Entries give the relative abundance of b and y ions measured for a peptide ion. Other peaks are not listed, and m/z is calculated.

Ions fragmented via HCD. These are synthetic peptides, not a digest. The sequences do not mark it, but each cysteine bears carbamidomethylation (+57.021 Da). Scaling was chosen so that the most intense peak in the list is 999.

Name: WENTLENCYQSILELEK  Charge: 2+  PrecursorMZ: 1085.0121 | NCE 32
[147.113]=281 y1
[276.155]=359 y2
[316.129]=813 b2
[389.239]=731 y3
[430.172]=339 b3
[518.282]=734 y4
[531.220]=253 b4
[631.366]=999 y5
[644.304]=114 b5
[744.450]=268 y6
[773.346]=104 b6
[831.482]=680 y7
[887.389]=45 b7
[959.541]=287 y8
[1047.420]=39 b8
[1122.604]=387 y9
[1282.635]=335 y10
[1338.542]=21 b10
[1396.678]=569 y11
[1425.574]=29 b11
[1525.720]=462 y12
[1638.804]=175 y13
[1739.852]=101 y14
[1853.895]=57 y15

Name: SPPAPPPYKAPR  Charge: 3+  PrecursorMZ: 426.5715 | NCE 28
[175.119]=3 y1
[185.092]=128 b2
[236.156]=2 y4++
[272.172]=8 y2
[282.145]=9 b3
[343.209]=20 y3
[353.182]=8 b4
[366.214]=68 y6++
[414.740]=204 y7++
[450.235]=3 b5
[463.266]=999 y8++
[471.304]=24 y4
[498.785]=67 y9++
[547.311]=233 y10++
[595.838]=9 y11++
[634.367]=16 y5
[731.420]=93 y6
[828.473]=102 y7
[925.525]=69 y8
[996.562]=7 y9

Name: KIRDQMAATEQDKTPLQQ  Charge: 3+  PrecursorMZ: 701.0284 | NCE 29
[147.076]=999 y1
[275.135]=117 y2
[422.229]=52 b7++
[457.747]=109 b8++
[485.272]=127 y4
[513.314]=43 b4
[572.793]=82 b10++
[636.822]=101 b11++
[665.336]=47 y12++
[694.335]=114 b12++
[758.383]=66 b13++
[808.907]=215 b14++
[829.441]=89 y7
[843.451]=109 b7
[857.433]=57 b15++
[913.975]=179 b16++
[914.488]=253 b8
[930.449]=73 y16++
[957.500]=67 y8
[978.004]=157 b17++

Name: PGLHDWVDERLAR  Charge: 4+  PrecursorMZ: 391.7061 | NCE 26
[155.081]=16 b2
[175.119]=30 y1
[203.116]=80 b4++
[246.156]=13 y2
[258.174]=51 y4++
[260.629]=83 b5++
[268.166]=9 b3
[322.696]=999 y5++
[348.858]=4 y8+++
[353.669]=74 b6++
[359.240]=25 y3
[380.209]=109 y6++
[387.200]=29 y9+++
[402.528]=3 b10+++
[403.203]=13 b7++
[405.224]=34 b4
[429.743]=221 y7++
[432.886]=123 y10+++
[460.717]=158 b8++
[470.581]=24 y11+++
[489.588]=222 y12+++
[515.341]=2 y4
[520.251]=82 b5
[522.783]=211 y8++
[525.238]=2 b9++
[580.296]=185 y9++
[644.384]=2 y5
[648.826]=42 y10++
[706.331]=24 b6
[759.411]=3 y6
[805.399]=6 b7

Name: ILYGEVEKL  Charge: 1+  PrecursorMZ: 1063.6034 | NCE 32
[227.175]=725 b2
[260.197]=802 y2
[389.239]=496 y3
[390.239]=269 b3
[447.260]=276 b4
[488.308]=641 y4
[576.303]=999 b5
[617.350]=183 y5
[674.372]=674 y6
[675.371]=603 b6
[804.414]=460 b7
[837.435]=944 y7
[932.509]=248 b8
[950.519]=647 y8

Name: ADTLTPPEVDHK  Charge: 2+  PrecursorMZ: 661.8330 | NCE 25
[147.113]=11 y1
[187.071]=16 b2
[284.172]=38 y2
[288.119]=179 b3
[362.685]=1 y6++
[399.199]=12 y3
[401.203]=87 b4
[411.211]=80 y7++
[461.735]=47 y8++
[498.267]=10 y4
[502.251]=238 b5
[518.277]=10 y9++
[568.801]=45 y10++
[588.780]=1 b11++
[599.304]=8 b6
[626.314]=8 y11++
[627.310]=7 y5
[696.356]=2 b7
[724.362]=53 y6
[821.415]=999 y7
[825.399]=3 b8
[922.463]=278 y8
[924.467]=3 b9
[1035.547]=32 y9
[1039.494]=2 b10
[1136.595]=6 y10
[1176.553]=6 b11

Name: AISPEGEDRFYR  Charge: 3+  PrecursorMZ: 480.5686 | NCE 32
[175.119]=114 y1
[185.128]=144 b2
[272.160]=29 b3
[321.180]=55 y4++
[338.182]=8 y2
[378.693]=48 y5++
[471.725]=200 y7++
[485.251]=27 y3
[536.246]=151 y8++
[584.773]=380 y9++
[628.289]=999 y10++
[633.293]=48 b11++
[641.352]=40 y4
[684.831]=27 y11++
[756.379]=6 y5

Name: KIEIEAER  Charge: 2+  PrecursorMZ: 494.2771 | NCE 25
[175.119]=77 y1
[242.186]=114 b2
[304.162]=10 y2
[371.229]=60 b3
[375.199]=102 y3
[430.230]=19 y7++
[484.313]=31 b4
[504.241]=149 y4
[613.356]=25 b5
[617.325]=331 y5
[684.393]=6 b6
[746.368]=999 y6
[813.435]=42 b7
[859.452]=621 y7